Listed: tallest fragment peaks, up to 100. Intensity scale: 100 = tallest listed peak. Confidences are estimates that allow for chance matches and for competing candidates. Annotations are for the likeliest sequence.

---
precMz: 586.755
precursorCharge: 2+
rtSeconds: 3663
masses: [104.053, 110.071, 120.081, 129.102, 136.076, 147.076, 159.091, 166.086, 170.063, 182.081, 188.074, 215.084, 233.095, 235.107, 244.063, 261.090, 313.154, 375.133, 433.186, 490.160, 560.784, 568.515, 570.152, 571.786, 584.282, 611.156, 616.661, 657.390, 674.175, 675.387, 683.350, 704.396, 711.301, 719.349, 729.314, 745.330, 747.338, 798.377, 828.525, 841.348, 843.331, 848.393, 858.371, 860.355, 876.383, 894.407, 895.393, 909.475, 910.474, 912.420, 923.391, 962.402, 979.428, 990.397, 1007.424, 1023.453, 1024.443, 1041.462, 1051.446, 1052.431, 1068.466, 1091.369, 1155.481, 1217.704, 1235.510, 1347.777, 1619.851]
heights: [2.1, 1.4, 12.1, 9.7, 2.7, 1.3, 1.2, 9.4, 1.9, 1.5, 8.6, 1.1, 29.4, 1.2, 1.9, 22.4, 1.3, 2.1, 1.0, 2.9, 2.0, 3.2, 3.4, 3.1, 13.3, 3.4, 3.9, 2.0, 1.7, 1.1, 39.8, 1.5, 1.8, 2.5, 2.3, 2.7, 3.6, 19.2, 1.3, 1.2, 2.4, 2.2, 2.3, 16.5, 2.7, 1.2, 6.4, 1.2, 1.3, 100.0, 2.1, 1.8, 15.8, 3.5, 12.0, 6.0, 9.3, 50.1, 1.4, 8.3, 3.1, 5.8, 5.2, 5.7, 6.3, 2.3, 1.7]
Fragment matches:
166.086: y1
313.154: y2
584.282: y4
683.350: y5
798.377: y6
912.420: y7
1041.462: y8
261.090: b2
375.133: b3
490.160: b4
745.330: b6
860.355: b7
1007.424: b8
894.407: y7-H2O
895.393: y7-NH3
1023.453: y8-H2O
1024.443: y8-NH3
843.331: b7-NH3
990.397: b8-NH3
233.095: a2
979.428: a8
104.053: imm M
120.081: imm F
Call: MENDVRDFF
Chance of being right: 0.99
PTMs: none; Chemical formula: C51H73N13O17S; Calculated mass: 1171.4968 Da; Explained intensity: 75%; Cleavages seen: 8 of 8; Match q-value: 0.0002; Organism: Homo sapiens; Precursor neutral mass: 1171.495 Da; Stretches of unproven order: none

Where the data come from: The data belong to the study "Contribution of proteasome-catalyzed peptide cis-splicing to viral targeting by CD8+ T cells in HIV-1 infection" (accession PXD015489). Sample organism: Homo sapiens. Recorded for this sample: strain: C8166; material: T cell line cells; treatment: uninfected; extract: HLA class I-bound peptides (W6/32 immunoprecipitation). Prep note: protease digestion skipped. MS/MS acquired on Orbitrap Fusion Lumos.